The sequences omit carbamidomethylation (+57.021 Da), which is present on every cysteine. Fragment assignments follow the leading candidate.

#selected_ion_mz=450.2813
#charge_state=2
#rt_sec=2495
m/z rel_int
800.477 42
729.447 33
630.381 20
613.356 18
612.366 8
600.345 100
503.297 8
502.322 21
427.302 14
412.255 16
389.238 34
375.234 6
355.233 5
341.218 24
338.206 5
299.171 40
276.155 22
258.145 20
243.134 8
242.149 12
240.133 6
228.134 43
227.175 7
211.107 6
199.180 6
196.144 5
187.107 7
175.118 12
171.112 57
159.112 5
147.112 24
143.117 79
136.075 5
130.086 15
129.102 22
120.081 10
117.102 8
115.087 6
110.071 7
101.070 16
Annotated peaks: imm. Q 101.070, y1-H2O 129.102, y1-NH3 130.086, a2 143.117, y1 147.112, b2 171.112, int IL-CO 199.180, int IL 227.175, int VQ 228.134, int QI 242.149, int LE 243.134, y2-H2O 258.145, y2 276.155, int AVQ 299.171, int VQI 341.218, int QIL 355.233, y3 389.238, int AVQI 412.255, y4 502.322, y5-H2O 612.366, y5-NH3 613.356, y5 630.381, y6 729.447
Peptide: VAVQILEK
Assignment confidence: confident
Mods: none
Formula: C41H74N10O12
Precursor mass error: -0.8 ppm
Explained intensity: 69%
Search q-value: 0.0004
Source protein: Flagellar motor switch protein FliM (HMPREF9195_01568, A0AA87NQV9)
Position in protein: 316-323
Order not fixed by the main ion series: V1-A2

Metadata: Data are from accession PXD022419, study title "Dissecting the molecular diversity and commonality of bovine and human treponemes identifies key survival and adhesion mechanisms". Digestion of the proteins employed trypsin. Mass spectrometer: Q Exactive.